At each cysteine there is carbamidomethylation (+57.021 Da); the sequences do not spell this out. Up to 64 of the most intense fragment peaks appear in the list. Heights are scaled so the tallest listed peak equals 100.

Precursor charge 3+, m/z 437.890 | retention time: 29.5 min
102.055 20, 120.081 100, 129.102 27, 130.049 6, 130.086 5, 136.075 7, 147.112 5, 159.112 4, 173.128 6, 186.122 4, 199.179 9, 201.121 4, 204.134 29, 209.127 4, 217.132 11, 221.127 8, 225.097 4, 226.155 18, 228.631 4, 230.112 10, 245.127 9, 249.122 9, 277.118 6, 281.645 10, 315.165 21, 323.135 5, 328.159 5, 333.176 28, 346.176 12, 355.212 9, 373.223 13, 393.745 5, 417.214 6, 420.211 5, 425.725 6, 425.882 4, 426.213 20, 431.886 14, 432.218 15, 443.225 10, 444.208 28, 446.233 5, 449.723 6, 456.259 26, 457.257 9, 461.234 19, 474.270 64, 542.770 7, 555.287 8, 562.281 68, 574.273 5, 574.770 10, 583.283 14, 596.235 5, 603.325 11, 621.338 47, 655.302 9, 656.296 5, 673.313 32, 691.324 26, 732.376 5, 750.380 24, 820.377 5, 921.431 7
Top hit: KPFTFETQEGK - 99%
Modified residues: none
Backbone bonds with an ion: 9 of 10
Neutral mass: 1310.648 Da
Order not shown by the fragments: K1-P2
Fragment ions:
y1 +K	147.112
y2 +G	204.134
y3 +E	333.176
y4 +Q	461.234
y5 +T	562.281
y5++	281.645
y6 +E	691.324
b2 +KP	226.155
b3 +F	373.223
b4 +T	474.270
b5 +F	621.338
b6 +E	750.380
b7++ +T	426.213
b10++ +QEG	583.283
y1-H2O	129.102
y1-NH3	130.086
y2-H2O	186.122
y3-H2O	315.165
y4-H2O	443.225
y4-NH3	444.208
y6-H2O	673.313
y7-H2O	820.377
y8-H2O	921.431
b2-NH3	209.127
b3-H2O	355.212
b4-H2O	456.259
b4-H2O++	228.631
b5-H2O	603.325
b6-H2O	732.376
b7-H2O++	417.214
b10-H2O++	574.273
b10-NH3++	574.770
prec-H2O+++	431.886
prec-NH3+++	432.218
int. PF-CO	217.132
int. FT-CO	221.127
int. TQ	230.112
int. PF	245.127
int. FT	249.122
int. FE	277.118
int. PFT	346.176
immonium E	102.055
immonium F	120.081

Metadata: Sample conditions: run type: standard. Fragmentation technique: HCD. Sample: chemically synthesised peptides.